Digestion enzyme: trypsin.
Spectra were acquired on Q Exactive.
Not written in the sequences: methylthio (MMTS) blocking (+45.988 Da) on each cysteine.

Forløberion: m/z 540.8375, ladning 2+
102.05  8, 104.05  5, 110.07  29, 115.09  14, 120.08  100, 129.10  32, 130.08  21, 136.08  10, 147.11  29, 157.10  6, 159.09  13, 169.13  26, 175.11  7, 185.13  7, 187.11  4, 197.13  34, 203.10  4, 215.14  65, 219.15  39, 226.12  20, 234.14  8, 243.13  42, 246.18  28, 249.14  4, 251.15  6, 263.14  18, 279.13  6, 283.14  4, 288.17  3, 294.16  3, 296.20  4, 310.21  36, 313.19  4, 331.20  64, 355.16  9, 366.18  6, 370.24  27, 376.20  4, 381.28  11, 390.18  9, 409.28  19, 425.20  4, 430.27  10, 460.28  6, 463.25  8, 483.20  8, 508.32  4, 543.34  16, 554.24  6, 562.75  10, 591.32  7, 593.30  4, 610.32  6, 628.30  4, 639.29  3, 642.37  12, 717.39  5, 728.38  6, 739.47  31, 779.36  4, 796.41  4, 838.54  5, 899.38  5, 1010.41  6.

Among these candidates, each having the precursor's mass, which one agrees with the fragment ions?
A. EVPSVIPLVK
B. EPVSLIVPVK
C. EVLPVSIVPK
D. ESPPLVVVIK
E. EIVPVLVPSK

Choice E (EIVPVLVPSK). The b and y ion matches total 2 for A, 2 for B, 4 for C, 1 for D and 8 for E.

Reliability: 99%
Peak identities: 147.11 (y1 +K) | 234.14 (y2 +S) | 331.20 (y3 +P) | 430.27 (y4 +V) | 739.47 (y7 +PVL) | 370.24 (y7 2+) | 838.54 (y8 +V) | 243.13 (b2 +EI) | 313.19 (y3-H2O) | 102.05 (a1) | 215.14 (a2) | 296.20 (internal VPV) | 310.21 (internal IVP) | 409.28 (internal IVPV)